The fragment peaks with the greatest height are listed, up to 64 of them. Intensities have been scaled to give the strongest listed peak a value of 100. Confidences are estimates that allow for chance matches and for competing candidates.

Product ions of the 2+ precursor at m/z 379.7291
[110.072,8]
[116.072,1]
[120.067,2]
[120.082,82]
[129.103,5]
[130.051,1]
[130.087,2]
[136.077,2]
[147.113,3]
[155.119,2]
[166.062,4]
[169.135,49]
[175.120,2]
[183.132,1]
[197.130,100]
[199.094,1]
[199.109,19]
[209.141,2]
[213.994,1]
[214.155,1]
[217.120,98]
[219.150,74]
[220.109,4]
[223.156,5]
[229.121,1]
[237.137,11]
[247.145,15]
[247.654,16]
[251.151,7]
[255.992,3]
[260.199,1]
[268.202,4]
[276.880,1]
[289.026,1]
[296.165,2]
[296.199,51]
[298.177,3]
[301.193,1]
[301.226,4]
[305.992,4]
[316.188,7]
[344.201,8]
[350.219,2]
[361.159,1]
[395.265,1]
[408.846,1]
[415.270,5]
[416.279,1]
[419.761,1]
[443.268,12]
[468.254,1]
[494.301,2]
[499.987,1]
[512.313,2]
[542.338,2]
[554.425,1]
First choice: FVPVVPT
Confidence: 95%
Modifications: none; Formula: C38H59N7O9; Monoisotopic mass: 757.4374 Da; Matched intensity: 82%; Precursor neutral mass: 757.444 Da
Annotated peaks:
| m/z | ion |
|---|---|
| 120.067 | y1 |
| 217.120 | y2 |
| 316.188 | y3 |
| 512.313 | y5 |
| 247.145 | b2 |
| 344.201 | b3 |
| 443.268 | b4 |
| 542.338 | b5 |
| 199.109 | y2-H2O |
| 298.177 | y3-H2O |
| 494.301 | y5-H2O |
| 219.150 | a2 |
| 169.135 | internal VP-CO |
| 197.130 | internal VP |
| 296.199 | internal VPV |
| 395.265 | internal VPVV |
| 120.082 | imm. F |

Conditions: Species sampled: Homo sapiens. MS/MS fragmentation: HCD.